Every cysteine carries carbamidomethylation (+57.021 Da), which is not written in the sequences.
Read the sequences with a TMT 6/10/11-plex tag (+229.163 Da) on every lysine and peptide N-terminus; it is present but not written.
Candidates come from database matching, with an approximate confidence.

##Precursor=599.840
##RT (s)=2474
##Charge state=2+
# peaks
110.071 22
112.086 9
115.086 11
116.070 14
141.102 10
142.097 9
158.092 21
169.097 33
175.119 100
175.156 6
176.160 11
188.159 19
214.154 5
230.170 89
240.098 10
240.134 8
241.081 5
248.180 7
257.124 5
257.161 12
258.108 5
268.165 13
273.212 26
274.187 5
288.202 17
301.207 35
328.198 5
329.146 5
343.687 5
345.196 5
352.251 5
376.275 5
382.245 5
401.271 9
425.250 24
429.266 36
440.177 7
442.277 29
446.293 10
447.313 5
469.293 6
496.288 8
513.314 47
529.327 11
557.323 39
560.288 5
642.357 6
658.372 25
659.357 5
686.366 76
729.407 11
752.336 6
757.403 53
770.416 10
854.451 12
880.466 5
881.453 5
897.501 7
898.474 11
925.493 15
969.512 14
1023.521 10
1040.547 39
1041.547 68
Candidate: AQQEAPAVR
Posterior probability: 0.99
Not ruled out: -
Modifications: only the fixed ones
Explained intensity: 72%
Source protein: Probable ATP-dependent RNA helicase DDX28 (DDX28, Q9NUL7)
Protein's organism: Homo sapiens
Explained peaks:
- imm R-NH3, 112.09
- int(AP-CO), 141.10
- y1-NH3, 158.09
- int(AP), 169.10
- y1, 175.12
- intact tag, 230.17
- int(QE-H2O), 240.10
- int(APA), 240.13
- int(QQ), 257.12
- y5²⁺, 257.16
- int(QE), 258.11
- int(PAV), 268.17
- a1, 273.21
- y2, 274.19
- b1, 301.21
- y3-NH3, 328.20
- int(QEA), 329.15
- a2, 401.27
- y4-NH3, 425.25
- b2, 429.27
- y4, 442.28
- y5-NH3, 496.29
- y5, 513.31
- a3, 529.33
- b3, 557.32
- y6, 642.36
- a4, 658.37
- b4, 686.37
- a5, 729.41
- b5, 757.40
- y7, 770.42
- b6, 854.45
- y8-H2O, 880.47
- y8-NH3, 881.45
- a7, 897.50
- y8, 898.47
- b7, 925.49

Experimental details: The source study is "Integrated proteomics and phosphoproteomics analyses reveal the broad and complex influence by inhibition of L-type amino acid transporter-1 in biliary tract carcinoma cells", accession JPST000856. The origin of the sample is Homo sapiens. Sample conditions: strain: KKU-213; material: biliary tract cancer cells; extract: whole proteome. Proteolysis was carried out with trypsin. The peptides were measured on Q Exactive.